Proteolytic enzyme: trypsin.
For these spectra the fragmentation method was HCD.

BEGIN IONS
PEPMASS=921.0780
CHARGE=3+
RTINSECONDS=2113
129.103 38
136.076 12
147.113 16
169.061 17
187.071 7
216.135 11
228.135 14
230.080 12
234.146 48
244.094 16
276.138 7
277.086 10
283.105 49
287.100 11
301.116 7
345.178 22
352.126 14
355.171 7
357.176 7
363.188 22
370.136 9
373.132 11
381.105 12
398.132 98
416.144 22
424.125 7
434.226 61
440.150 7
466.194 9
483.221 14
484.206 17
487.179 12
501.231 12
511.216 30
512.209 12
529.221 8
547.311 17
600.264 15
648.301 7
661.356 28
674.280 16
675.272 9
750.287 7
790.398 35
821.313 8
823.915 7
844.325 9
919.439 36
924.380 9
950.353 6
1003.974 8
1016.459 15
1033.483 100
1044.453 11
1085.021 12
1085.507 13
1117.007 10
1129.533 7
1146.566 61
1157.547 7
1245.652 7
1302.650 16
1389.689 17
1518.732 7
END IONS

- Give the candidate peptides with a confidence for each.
  EGNDLYM(+15.99)EM(+15.99)KESGVINEENIAESK
Estimated confidence: 99%

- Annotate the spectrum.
  y1-H2O: 129.103
Y immonium: 136.076
y1: 147.113
b2-H2O: 169.061
b2: 187.071
y2-H2O: 216.135
internal IN: 228.135
internal ND: 230.080
y2: 234.146
internal NE: 244.094
internal M(+15.99)K: 276.138
internal M(+15.99)E: 277.086
b3-H2O: 283.105
internal GND: 287.100
b3: 301.116
y3-H2O: 345.178
internal INE: 357.176
y3: 363.188
b4-H2O: 398.132
b4: 416.144
internal M(+15.99)EM(+15.99): 424.125
y4: 434.226
internal YM(+15.99)E: 440.150
internal NEEN: 487.179
a5: 501.231
b5-H2O: 511.216
b5: 529.221
y5: 547.311
y6: 661.356
b6-H2O: 674.280
b13-NH3^2+: 750.287
y7: 790.398
b7-H2O: 821.313
y15^2+: 823.915
y8: 919.439
b8-H2O: 950.353
y9-NH3: 1016.459
y9: 1033.483
y19^2+: 1117.007
y10-NH3: 1129.533
y10: 1146.566
y12: 1302.650
y13: 1389.689
y14: 1518.732

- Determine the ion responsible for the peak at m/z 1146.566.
  At m/z 1146.566: y10, corresponding to the last 10 residues (INEENIAESK), charge 1+.

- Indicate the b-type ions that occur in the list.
  b2, b3, b4 and b5.

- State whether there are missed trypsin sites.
  Yes, 1; the enzyme did not cut after K10.